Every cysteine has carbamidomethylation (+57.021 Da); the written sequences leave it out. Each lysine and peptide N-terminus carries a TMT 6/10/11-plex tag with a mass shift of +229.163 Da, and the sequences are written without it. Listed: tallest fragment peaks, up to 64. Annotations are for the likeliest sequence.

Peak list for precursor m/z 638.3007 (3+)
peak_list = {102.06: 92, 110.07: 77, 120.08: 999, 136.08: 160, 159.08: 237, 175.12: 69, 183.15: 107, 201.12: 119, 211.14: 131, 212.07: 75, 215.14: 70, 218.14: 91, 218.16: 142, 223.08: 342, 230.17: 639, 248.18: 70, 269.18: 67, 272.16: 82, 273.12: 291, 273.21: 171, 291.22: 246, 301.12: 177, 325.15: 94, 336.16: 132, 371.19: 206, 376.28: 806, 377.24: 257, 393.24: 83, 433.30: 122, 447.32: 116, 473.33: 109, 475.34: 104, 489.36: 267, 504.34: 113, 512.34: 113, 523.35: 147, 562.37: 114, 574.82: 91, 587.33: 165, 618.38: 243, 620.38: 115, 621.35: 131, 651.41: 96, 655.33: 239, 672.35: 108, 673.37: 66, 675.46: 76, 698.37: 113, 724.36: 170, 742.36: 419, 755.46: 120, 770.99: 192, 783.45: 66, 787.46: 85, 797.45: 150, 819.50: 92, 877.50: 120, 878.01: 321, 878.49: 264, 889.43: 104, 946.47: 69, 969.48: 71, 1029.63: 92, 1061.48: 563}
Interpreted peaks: {"223.08": "y2 +M[+15.9949]G", "336.16": "y3 +I", "393.24": "b1 +Y", "655.33": "b3 +FD", "742.36": "b4 +S", "889.43": "b5 +F", "1061.48": "b7 +GD", "159.08": "y2-CH4SO", "272.16": "y3-CH4SO", "724.36": "b4-H2O", "120.08": "imm. F", "136.08": "imm. Y", "230.17": "cleaved tag"}
Candidate peptides:
- YFDSFGDLSSASAIM[+15.9949]G - 99%
Mods: oxidation on M15; Formula: C82[13C]4H126N17[15N]O29S; Bonds covered: 7 of 15; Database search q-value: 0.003; Neutral mass: 1911.880 Da; Cleavage: one end was not made by the enzyme; Stretches of unproven order: F2-D3, G6-D7, L8-A13, M15-G16

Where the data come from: The sample was taken from Rattus norvegicus. Recorded for this sample: material: adenohypophysis; multiplexed conditions: negative control and GnRH (gonadorelin) treated. The peptides result from digestion with trypsin. MS/MS on Q Exactive HF, fragmentation by HCD.